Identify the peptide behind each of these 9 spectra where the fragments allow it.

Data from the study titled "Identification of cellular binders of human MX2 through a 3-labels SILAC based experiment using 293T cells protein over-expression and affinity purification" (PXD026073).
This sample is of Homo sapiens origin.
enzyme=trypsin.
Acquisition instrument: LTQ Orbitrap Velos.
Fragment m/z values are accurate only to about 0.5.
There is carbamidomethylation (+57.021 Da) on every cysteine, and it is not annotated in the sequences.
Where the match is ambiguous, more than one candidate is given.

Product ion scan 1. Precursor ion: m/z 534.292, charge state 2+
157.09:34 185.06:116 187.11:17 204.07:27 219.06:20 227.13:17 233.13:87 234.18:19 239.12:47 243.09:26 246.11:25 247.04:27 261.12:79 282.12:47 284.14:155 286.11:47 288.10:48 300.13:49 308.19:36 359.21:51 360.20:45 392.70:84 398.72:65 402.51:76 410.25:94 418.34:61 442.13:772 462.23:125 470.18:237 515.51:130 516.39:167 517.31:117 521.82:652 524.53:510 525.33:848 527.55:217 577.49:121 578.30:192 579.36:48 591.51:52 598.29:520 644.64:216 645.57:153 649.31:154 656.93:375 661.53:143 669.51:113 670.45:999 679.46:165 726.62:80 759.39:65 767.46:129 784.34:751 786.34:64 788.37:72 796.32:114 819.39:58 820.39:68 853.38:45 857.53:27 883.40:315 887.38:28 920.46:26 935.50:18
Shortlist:
1. AIVWGMQTR(+6) | confident, 99%
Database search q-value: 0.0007 | Order not fixed by the main ion series: A1-I2, G5-M6
Fragment ions:
157.09 34 a_2
185.06 116 b_2
187.11 17 unassigned
204.07 27 unassigned
219.06 20 unassigned
227.13 17 unassigned
233.13 87 unassigned
234.18 19 unassigned
239.12 47 unassigned
243.09 26 unassigned
246.11 25 unassigned
247.04 27 unassigned
261.12 79 unassigned
282.12 47 y_2
284.14 155 b_3
286.11 47 unassigned
288.10 48 unassigned
300.13 49 unassigned
308.19 36 unassigned
359.21 51 unassigned
360.20 45 unassigned
392.70 84 y_6++
398.72 65 unassigned
402.51 76 unassigned
410.25 94 y_3
418.34 61 unassigned
442.13 772 y_7++
462.23 125 unassigned
470.18 237 b_4
515.51 130 unassigned
516.39 167 unassigned
517.31 117 unassigned
521.82 652 unassigned
524.53 510 unassigned
525.33 848 parent-H2O++
527.55 217 unassigned
577.49 121 unassigned
578.30 192 unassigned
579.36 48 unassigned
591.51 52 unassigned
598.29 520 y_5
644.64 216 unassigned
645.57 153 unassigned
649.31 154 unassigned
656.93 375 unassigned
661.53 143 unassigned
669.51 113 unassigned
670.45 999 unassigned
679.46 165 unassigned
726.62 80 unassigned
759.39 65 unassigned
767.46 129 unassigned
784.34 751 y_6
786.34 64 b_7
788.37 72 unassigned
796.32 114 unassigned
819.39 58 unassigned
820.39 68 unassigned
853.38 45 unassigned
857.53 27 unassigned
883.40 315 y_7
887.38 28 b_8
920.46 26 unassigned
935.50 18 unassigned

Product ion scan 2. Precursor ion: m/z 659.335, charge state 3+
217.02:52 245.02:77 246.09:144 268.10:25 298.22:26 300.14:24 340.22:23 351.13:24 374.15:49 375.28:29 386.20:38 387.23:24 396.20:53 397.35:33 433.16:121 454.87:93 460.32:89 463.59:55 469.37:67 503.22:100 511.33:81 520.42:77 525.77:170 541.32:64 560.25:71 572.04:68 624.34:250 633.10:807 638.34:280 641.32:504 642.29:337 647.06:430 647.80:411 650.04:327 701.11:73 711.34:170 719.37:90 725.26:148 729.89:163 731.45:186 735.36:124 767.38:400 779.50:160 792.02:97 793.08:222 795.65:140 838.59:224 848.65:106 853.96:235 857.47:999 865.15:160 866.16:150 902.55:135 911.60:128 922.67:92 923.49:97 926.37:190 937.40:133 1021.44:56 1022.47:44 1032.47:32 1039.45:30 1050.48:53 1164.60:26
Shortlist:
1. IMEFTTTLLNTSPEGWK(+8) | fairly confident, 90%
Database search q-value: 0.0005 | Order not fixed by the main ion series: I1-M2, F4-L8, E14-W16
Fragment ions:
217.02 52 a_2
245.02 77 b_2
246.09 144 unassigned
268.10 25 unassigned
298.22 26 unassigned
300.14 24 unassigned
340.22 23 unassigned
351.13 24 unassigned
374.15 49 b_3
375.28 29 unassigned
386.20 38 unassigned
387.23 24 unassigned
396.20 53 unassigned
397.35 33 unassigned
433.16 121 unassigned
454.87 93 y_8-H2O++
460.32 89 b_8-H2O++
463.59 55 y_8++
469.37 67 b_8++
503.22 100 b_4-H2O
511.33 81 y_9-H2O++
520.42 77 y_9++
525.77 170 b_9++
541.32 64 unassigned
560.25 71 unassigned
572.04 68 unassigned
624.34 250 y_5
633.10 807 b_11++
638.34 280 unassigned
641.32 504 unassigned
642.29 337 unassigned
647.06 430 unassigned
647.80 411 unassigned
650.04 327 unassigned
701.11 73 unassigned
711.34 170 y_6
719.37 90 y_13-H2O++
725.26 148 b_13++
729.89 163 unassigned
731.45 186 unassigned
735.36 124 unassigned
767.38 400 unassigned
779.50 160 unassigned
792.02 97 unassigned
793.08 222 y_14-H2O++
795.65 140 unassigned
838.59 224 unassigned
848.65 106 unassigned
853.96 235 unassigned
857.47 999 y_15-H2O++
865.15 160 unassigned
866.16 150 unassigned
902.55 135 b_16-H2O++
911.60 128 b_16++
922.67 92 unassigned
923.49 97 unassigned
926.37 190 y_8
937.40 133 b_8
1021.44 56 unassigned
1022.47 44 unassigned
1032.47 32 b_9-H2O
1039.45 30 y_9
1050.48 53 b_9
1164.60 26 b_10

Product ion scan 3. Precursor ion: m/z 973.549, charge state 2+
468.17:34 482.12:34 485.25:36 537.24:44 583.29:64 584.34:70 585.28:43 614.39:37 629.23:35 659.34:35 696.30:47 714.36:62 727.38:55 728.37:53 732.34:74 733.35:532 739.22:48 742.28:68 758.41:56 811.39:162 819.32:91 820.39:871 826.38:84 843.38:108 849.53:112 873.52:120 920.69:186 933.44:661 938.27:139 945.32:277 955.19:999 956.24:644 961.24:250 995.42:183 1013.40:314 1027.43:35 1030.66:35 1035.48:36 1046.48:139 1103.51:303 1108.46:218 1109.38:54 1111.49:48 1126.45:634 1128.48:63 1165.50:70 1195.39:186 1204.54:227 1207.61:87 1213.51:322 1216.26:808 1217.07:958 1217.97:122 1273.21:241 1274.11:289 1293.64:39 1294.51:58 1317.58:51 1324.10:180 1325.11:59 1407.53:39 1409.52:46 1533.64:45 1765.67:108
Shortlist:
1. EALVDTLTGILSPVQEVR(+6) | confident, 99%
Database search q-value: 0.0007 | Order not fixed by the main ion series: E1-A2, L3-V4, D5-T6, P13-V14, Q15-R18
Fragment ions:
468.17 34 unassigned
482.12 34 unassigned
485.25 36 unassigned
537.24 44 y_4
583.29 64 unassigned
584.34 70 unassigned
585.28 43 unassigned
614.39 37 unassigned
629.23 35 b_6
659.34 35 y_12++
696.30 47 unassigned
714.36 62 a_7
727.38 55 unassigned
728.37 53 unassigned
732.34 74 unassigned
733.35 532 y_6
739.22 48 unassigned
742.28 68 b_7
758.41 56 y_14-H2O++
811.39 162 unassigned
819.32 91 unassigned
820.39 871 y_7
826.38 84 unassigned
843.38 108 b_8
849.53 112 unassigned
873.52 120 y_16++
920.69 186 unassigned
933.44 661 y_8
938.27 139 unassigned
945.32 277 unassigned
955.19 999 unassigned
956.24 644 unassigned
961.24 250 unassigned
995.42 183 b_10-H2O
1013.40 314 b_10
1027.43 35 unassigned
1030.66 35 unassigned
1035.48 36 unassigned
1046.48 139 y_9
1103.51 303 y_10
1108.46 218 b_11-H2O
1109.38 54 b_11-H2O M+1
1111.49 48 unassigned
1126.45 634 b_11
1128.48 63 unassigned
1165.50 70 unassigned
1195.39 186 b_12-H2O
1204.54 227 y_11
1207.61 87 unassigned
1213.51 322 b_12
1216.26 808 unassigned
1217.07 958 unassigned
1217.97 122 unassigned
1273.21 241 unassigned
1274.11 289 unassigned
1293.64 39 unassigned
1294.51 58 unassigned
1317.58 51 y_12
1324.10 180 unassigned
1325.11 59 unassigned
1407.53 39 unassigned
1409.52 46 b_14
1533.64 45 y_14
1765.67 108 unassigned

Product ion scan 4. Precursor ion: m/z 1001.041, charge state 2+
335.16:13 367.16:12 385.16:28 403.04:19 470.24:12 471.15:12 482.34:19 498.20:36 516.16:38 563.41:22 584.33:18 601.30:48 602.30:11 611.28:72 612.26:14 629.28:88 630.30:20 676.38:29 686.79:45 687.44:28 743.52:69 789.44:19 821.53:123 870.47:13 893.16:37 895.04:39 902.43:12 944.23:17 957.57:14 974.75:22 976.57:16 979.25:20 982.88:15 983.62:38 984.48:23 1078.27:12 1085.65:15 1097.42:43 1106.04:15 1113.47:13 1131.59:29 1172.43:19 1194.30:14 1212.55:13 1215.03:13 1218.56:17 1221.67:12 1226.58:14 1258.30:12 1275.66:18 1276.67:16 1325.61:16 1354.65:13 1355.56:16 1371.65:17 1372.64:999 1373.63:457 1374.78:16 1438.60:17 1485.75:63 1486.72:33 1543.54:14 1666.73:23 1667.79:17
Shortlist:
1. ESWLLPGSNDLLLEVGPR(+6) | confident, 99%
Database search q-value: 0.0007 | Order not fixed by the main ion series: E1-S2, W3-L4, P6-S8, N9-L11, E14-V15, G16-R18
Fragment ions:
335.16 13 y_3
367.16 12 unassigned
385.16 28 b_3-H2O
403.04 19 unassigned
470.24 12 unassigned
471.15 12 unassigned
482.34 19 unassigned
498.20 36 b_4-H2O
516.16 38 b_4
563.41 22 y_5
584.33 18 unassigned
601.30 48 a_5
602.30 11 unassigned
611.28 72 b_5-H2O
612.26 14 b_5-H2O M+1
629.28 88 b_5
630.30 20 b_5 M+1
676.38 29 y_6
686.79 45 y_13++
687.44 28 unassigned
743.52 69 y_14++
789.44 19 y_7
821.53 123 unassigned
870.47 13 unassigned
893.16 37 y_16++
895.04 39 unassigned
902.43 12 unassigned
944.23 17 unassigned
957.57 14 unassigned
974.75 22 unassigned
976.57 16 unassigned
979.25 20 unassigned
982.88 15 unassigned
983.62 38 unassigned
984.48 23 unassigned
1078.27 12 unassigned
1085.65 15 unassigned
1097.42 43 unassigned
1106.04 15 unassigned
1113.47 13 unassigned
1131.59 29 y_10
1172.43 19 unassigned
1194.30 14 unassigned
1212.55 13 b_11
1215.03 13 unassigned
1218.56 17 unassigned
1221.67 12 unassigned
1226.58 14 unassigned
1258.30 12 unassigned
1275.66 18 unassigned
1276.67 16 unassigned
1325.61 16 b_12
1354.65 13 unassigned
1355.56 16 unassigned
1371.65 17 unassigned
1372.64 999 y_13
1373.63 457 y_13 M+1
1374.78 16 unassigned
1438.60 17 unassigned
1485.75 63 y_14
1486.72 33 y_14 M+1
1543.54 14 unassigned
1666.73 23 b_15
1667.79 17 b_15 M+1

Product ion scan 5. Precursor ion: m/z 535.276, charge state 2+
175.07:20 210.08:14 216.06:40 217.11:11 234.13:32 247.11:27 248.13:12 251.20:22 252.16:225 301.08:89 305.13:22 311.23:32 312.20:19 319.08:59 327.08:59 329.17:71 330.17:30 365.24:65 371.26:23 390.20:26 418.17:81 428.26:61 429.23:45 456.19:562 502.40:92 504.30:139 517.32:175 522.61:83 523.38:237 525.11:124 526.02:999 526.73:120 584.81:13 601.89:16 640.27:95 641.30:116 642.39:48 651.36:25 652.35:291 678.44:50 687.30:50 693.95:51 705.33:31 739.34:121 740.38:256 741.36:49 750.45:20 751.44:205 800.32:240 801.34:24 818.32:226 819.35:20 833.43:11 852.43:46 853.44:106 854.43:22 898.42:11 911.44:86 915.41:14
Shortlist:
1. GTCVEGTIPK(+8) | confident, 99%
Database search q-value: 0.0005 | Order not fixed by the main ion series: G1-T2, G6-T7
Fragment ions:
175.07 20 unassigned
210.08 14 unassigned
216.06 40 unassigned
217.11 11 unassigned
234.13 32 y_2-H2O
247.11 27 unassigned
248.13 12 unassigned
251.20 22 unassigned
252.16 225 y_2
301.08 89 b_3-H2O
305.13 22 unassigned
311.23 32 unassigned
312.20 19 unassigned
319.08 59 b_3
327.08 59 unassigned
329.17 71 unassigned
330.17 30 unassigned
365.24 65 y_3
371.26 23 unassigned
390.20 26 a_4
418.17 81 b_4
428.26 61 unassigned
429.23 45 unassigned
456.19 562 y_8++
502.40 92 unassigned
504.30 139 unassigned
517.32 175 unassigned
522.61 83 unassigned
523.38 237 y_5
525.11 124 unassigned
526.02 999 parent-H2O++
526.73 120 unassigned
584.81 13 unassigned
601.89 16 unassigned
640.27 95 unassigned
641.30 116 unassigned
642.39 48 unassigned
651.36 25 unassigned
652.35 291 y_6
678.44 50 unassigned
687.30 50 b_7-H2O
693.95 51 unassigned
705.33 31 b_7
739.34 121 unassigned
740.38 256 unassigned
741.36 49 unassigned
750.45 20 unassigned
751.44 205 y_7
800.32 240 b_8-H2O
801.34 24 b_8-H2O M+1
818.32 226 b_8
819.35 20 b_8 M+1
833.43 11 unassigned
852.43 46 unassigned
853.44 106 unassigned
854.43 22 unassigned
898.42 11 unassigned
911.44 86 y_8
915.41 14 b_9

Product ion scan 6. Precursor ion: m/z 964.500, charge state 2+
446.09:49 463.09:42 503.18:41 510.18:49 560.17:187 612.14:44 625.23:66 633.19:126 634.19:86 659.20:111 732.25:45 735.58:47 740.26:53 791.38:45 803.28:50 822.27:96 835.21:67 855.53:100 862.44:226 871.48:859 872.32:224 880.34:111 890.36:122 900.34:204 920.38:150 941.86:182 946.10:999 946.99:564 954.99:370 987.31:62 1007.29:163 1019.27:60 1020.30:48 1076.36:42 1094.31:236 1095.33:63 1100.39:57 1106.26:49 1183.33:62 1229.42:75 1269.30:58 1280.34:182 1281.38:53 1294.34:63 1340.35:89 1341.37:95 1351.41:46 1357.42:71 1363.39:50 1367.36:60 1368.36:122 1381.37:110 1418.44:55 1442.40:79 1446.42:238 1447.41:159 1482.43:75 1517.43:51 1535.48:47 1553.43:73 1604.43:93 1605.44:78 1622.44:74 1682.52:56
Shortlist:
1. SIQEIQELDK(+4)DDESLR(+6) | leaning, 80%
2. anything else | doubtful, 20%
Fragment ions:
446.09 49 unassigned
463.09 42 unassigned
503.18 41 unassigned
510.18 49 y_4
560.17 187 unassigned
612.14 44 unassigned
625.23 66 y_5
633.19 126 unassigned
634.19 86 unassigned
659.20 111 unassigned
732.25 45 unassigned
735.58 47 unassigned
740.26 53 y_6
791.38 45 unassigned
803.28 50 unassigned
822.27 96 unassigned
835.21 67 unassigned
855.53 100 y_7-NH3 or y_14-H2O++
862.44 226 unassigned
871.48 859 unassigned
872.32 224 unassigned
880.34 111 unassigned
890.36 122 unassigned
900.34 204 unassigned
920.38 150 unassigned
941.86 182 unassigned
946.10 999 unassigned
946.99 564 unassigned
954.99 370 unassigned
987.31 62 y_8
1007.29 163 unassigned
1019.27 60 unassigned
1020.30 48 unassigned
1076.36 42 unassigned
1094.31 236 unassigned
1095.33 63 unassigned
1100.39 57 y_9
1106.26 49 unassigned
1183.33 62 unassigned
1229.42 75 unassigned
1269.30 58 unassigned
1280.34 182 unassigned
1281.38 53 unassigned
1294.34 63 unassigned
1340.35 89 unassigned
1341.37 95 unassigned
1351.41 46 unassigned
1357.42 71 unassigned
1363.39 50 unassigned
1367.36 60 unassigned
1368.36 122 unassigned
1381.37 110 unassigned
1418.44 55 unassigned
1442.40 79 unassigned
1446.42 238 unassigned
1447.41 159 unassigned
1482.43 75 unassigned
1517.43 51 unassigned
1535.48 47 unassigned
1553.43 73 unassigned
1604.43 93 unassigned
1605.44 78 unassigned
1622.44 74 unassigned
1682.52 56 unassigned

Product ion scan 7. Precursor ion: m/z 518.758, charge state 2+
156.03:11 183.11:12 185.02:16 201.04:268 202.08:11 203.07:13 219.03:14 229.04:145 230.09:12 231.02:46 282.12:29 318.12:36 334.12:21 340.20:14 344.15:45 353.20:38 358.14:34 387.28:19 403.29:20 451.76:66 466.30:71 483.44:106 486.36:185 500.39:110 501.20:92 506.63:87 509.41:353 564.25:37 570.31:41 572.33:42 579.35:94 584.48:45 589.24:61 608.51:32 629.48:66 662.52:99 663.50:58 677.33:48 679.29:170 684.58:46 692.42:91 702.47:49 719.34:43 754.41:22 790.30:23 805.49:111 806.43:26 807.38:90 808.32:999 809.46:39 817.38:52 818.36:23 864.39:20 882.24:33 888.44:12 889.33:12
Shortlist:
1. DIEDVFYK(+8) | confident, 99%
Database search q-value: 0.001 | Order not fixed by the main ion series: D1-I2
Fragment ions:
156.03 11 unassigned
183.11 12 unassigned
185.02 16 unassigned
201.04 268 a_2
202.08 11 unassigned
203.07 13 unassigned
219.03 14 unassigned
229.04 145 b_2
230.09 12 unassigned
231.02 46 unassigned
282.12 29 unassigned
318.12 36 y_2
334.12 21 unassigned
340.20 14 unassigned
344.15 45 unassigned
353.20 38 unassigned
358.14 34 b_3
387.28 19 unassigned
403.29 20 unassigned
451.76 66 unassigned
466.30 71 unassigned
483.44 106 unassigned
486.36 185 unassigned
500.39 110 unassigned
501.20 92 unassigned
506.63 87 unassigned
509.41 353 parent-H2O++
564.25 37 y_4
570.31 41 unassigned
572.33 42 b_5
579.35 94 unassigned
584.48 45 unassigned
589.24 61 unassigned
608.51 32 unassigned
629.48 66 unassigned
662.52 99 unassigned
663.50 58 unassigned
677.33 48 unassigned
679.29 170 y_5
684.58 46 unassigned
692.42 91 unassigned
702.47 49 unassigned
719.34 43 b_6
754.41 22 unassigned
790.30 23 y_6-H2O
805.49 111 unassigned
806.43 26 unassigned
807.38 90 unassigned
808.32 999 y_6
809.46 39 y_6 M+1
817.38 52 unassigned
818.36 23 unassigned
864.39 20 b_7-H2O
882.24 33 b_7
888.44 12 unassigned
889.33 12 unassigned

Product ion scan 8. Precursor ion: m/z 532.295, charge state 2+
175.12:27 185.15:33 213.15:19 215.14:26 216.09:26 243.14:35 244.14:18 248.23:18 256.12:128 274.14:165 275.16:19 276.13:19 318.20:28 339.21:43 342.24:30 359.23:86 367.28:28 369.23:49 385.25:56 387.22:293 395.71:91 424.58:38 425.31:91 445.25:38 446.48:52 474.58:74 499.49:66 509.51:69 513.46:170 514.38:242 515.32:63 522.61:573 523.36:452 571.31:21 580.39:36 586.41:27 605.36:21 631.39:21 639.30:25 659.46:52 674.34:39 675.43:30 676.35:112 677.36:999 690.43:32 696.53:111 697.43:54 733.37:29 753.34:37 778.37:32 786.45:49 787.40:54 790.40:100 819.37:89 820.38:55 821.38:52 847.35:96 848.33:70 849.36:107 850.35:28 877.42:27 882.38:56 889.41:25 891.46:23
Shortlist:
1. SSVLPSPSAGR(+6) | confident, 99%
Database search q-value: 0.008 | Order not fixed by the main ion series: P7-R11
Fragment ions:
175.12 27 b_2
185.15 33 unassigned
213.15 19 unassigned
215.14 26 unassigned
216.09 26 unassigned
243.14 35 unassigned
244.14 18 unassigned
248.23 18 unassigned
256.12 128 b_3-H2O
274.14 165 b_3
275.16 19 unassigned
276.13 19 unassigned
318.20 28 unassigned
339.21 43 unassigned
342.24 30 unassigned
359.23 86 a_4
367.28 28 unassigned
369.23 49 b_4-H2O
385.25 56 unassigned
387.22 293 b_4
395.71 91 y_8++
424.58 38 unassigned
425.31 91 unassigned
445.25 38 unassigned
446.48 52 unassigned
474.58 74 unassigned
499.49 66 unassigned
509.51 69 unassigned
513.46 170 unassigned
514.38 242 unassigned
515.32 63 unassigned
522.61 573 unassigned
523.36 452 parent-H2O++
571.31 21 b_6
580.39 36 y_6
586.41 27 unassigned
605.36 21 unassigned
631.39 21 unassigned
639.30 25 unassigned
659.46 52 unassigned
674.34 39 unassigned
675.43 30 unassigned
676.35 112 unassigned
677.36 999 y_7
690.43 32 unassigned
696.53 111 unassigned
697.43 54 unassigned
733.37 29 unassigned
753.34 37 unassigned
778.37 32 unassigned
786.45 49 unassigned
787.40 54 unassigned
790.40 100 y_8
819.37 89 unassigned
820.38 55 unassigned
821.38 52 unassigned
847.35 96 unassigned
848.33 70 unassigned
849.36 107 unassigned
850.35 28 unassigned
877.42 27 unassigned
882.38 56 unassigned
889.41 25 y_9
891.46 23 unassigned

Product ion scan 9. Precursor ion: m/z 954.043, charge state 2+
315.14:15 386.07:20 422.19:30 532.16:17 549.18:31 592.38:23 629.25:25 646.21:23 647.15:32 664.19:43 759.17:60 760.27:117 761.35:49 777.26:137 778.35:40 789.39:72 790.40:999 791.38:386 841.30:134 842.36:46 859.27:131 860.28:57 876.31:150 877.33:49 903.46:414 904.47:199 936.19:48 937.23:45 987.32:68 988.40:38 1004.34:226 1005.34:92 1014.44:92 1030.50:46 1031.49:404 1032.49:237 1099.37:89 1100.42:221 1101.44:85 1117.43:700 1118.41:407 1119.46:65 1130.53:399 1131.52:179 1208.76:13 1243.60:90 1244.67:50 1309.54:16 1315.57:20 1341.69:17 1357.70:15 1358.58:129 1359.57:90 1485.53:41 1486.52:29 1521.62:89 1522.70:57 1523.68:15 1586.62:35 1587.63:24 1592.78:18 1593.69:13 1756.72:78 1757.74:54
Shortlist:
1. SNLAYDIVQLPTGLTGIK(+4) | confident, 99%
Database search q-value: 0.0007 | Order not fixed by the main ion series: S1-L3, P11-T12, G13-L14, G16-I17
Fragment ions:
315.14 15 unassigned
386.07 20 b_4
422.19 30 y_4
532.16 17 b_5-NH3
549.18 31 b_5
592.38 23 y_6
629.25 25 unassigned
646.21 23 b_6-H2O
647.15 32 b_6-NH3
664.19 43 b_6
759.17 60 b_7-H2O
760.27 117 b_7-NH3
761.35 49 unassigned
777.26 137 b_7
778.35 40 b_7 M+1
789.39 72 unassigned
790.40 999 y_8
791.38 386 y_8 M+1
841.30 134 unassigned
842.36 46 unassigned
859.27 131 b_8-NH3
860.28 57 b_8-NH3 M+1
876.31 150 b_8
877.33 49 b_8 M+1
903.46 414 y_9
904.47 199 y_9 M+1
936.19 48 unassigned
937.23 45 unassigned
987.32 68 b_9-NH3
988.40 38 b_9-NH3 M+1
1004.34 226 b_9
1005.34 92 b_9 M+1
1014.44 92 y_10-NH3
1030.50 46 unassigned
1031.49 404 y_10
1032.49 237 y_10 M+1
1099.37 89 b_10-H2O
1100.42 221 b_10-NH3
1101.44 85 b_10-NH3 M+1
1117.43 700 b_10
1118.41 407 b_10 M+1
1119.46 65 unassigned
1130.53 399 y_11
1131.52 179 y_11 M+1
1208.76 13 unassigned
1243.60 90 y_12
1244.67 50 y_12 M+1
1309.54 16 unassigned
1315.57 20 b_12
1341.69 17 y_13-NH3
1357.70 15 unassigned
1358.58 129 y_13
1359.57 90 y_13 M+1
1485.53 41 b_14
1486.52 29 b_14 M+1
1521.62 89 y_14
1522.70 57 y_14 M+1
1523.68 15 unassigned
1586.62 35 b_15
1587.63 24 b_15 M+1
1592.78 18 y_15
1593.69 13 y_15 M+1
1756.72 78 b_17
1757.74 54 b_17 M+1